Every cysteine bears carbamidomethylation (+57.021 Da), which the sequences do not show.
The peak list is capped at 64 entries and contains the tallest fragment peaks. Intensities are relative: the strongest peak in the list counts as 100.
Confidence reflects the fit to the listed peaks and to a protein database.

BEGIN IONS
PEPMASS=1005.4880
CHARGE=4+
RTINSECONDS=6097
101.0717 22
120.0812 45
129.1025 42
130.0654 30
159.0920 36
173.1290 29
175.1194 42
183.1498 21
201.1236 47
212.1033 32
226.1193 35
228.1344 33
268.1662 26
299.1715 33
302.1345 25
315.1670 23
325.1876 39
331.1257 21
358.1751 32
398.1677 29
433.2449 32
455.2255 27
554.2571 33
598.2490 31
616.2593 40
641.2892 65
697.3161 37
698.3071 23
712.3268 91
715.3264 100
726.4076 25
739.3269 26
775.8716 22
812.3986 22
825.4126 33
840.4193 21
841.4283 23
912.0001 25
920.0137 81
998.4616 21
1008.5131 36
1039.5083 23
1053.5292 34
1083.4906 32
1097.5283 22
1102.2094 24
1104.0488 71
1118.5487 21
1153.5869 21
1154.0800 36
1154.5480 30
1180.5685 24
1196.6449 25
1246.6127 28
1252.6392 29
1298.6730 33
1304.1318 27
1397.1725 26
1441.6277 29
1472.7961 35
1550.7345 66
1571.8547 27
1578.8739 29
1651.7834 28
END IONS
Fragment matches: 175.1194 -> y1 +R, 554.2571 -> y4 +SYE, 641.2892 -> y5 +S, 712.3268 -> y6 +A, 825.4126 -> y7 +L, 1083.4906 -> y9 +EE, 1550.7345 -> y14, 775.8716 -> y14^2, 1053.5292 -> y19^2, 1104.0488 -> y20^2 +T, 1153.5869 -> y21^2 +V, 812.3986 -> y22^3 +E, 1246.6127 -> y23^2 +G, 1304.1318 -> y24^2 +D, 1397.1725 -> y26^2 +SV, 616.2593 -> b6, 715.3264 -> b7 +V, 1039.5083 -> b10 +PNL, 398.1677 -> b4-H2O, 598.2490 -> b6-H2O, 697.3161 -> b7-H2O, 698.3071 -> b7-NH3, 173.1290 -> internal-VT-CO, 201.1236 -> internal-VT, 212.1033 -> internal-PN, 228.1344 -> internal-NL, 302.1345 -> internal-TAE, 325.1876 -> internal-PNL, 358.1751 -> internal-GQTA, 101.0717 -> imm(Q), 159.0920 -> imm(W), 1154.0800 -> y21^2 isotope
Top candidate: EGQTAEVPNLWSVDGEVTVAEQKPGEIAEELASSYER as its M+1 isotope
How sure: 0.90
PTMs: none
Monoisotopic mass: 4016.9127 Da
Share of listed intensity explained: 56%
Bonds covered: 17 of 36
Source protein: Sorting nexin-29 (SNX29, Q8TEQ0)
Residues: 554-590
Taxon: Homo sapiens
Observed mass: 4017.923 Da (M+1 peak)
Order not shown by the fragments: E1-E6, P8-L10, S12-V13, V19-K23, P24-A28, S34-E36

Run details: The specimen is from Homo sapiens. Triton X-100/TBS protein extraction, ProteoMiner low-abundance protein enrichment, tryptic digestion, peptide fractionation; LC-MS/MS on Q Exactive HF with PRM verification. Conditions of this sample: material: kidney tissue; method: LC-MS/MS, Q Exactive HF. Protease for the digest: trypsin. Fragmented using HCD.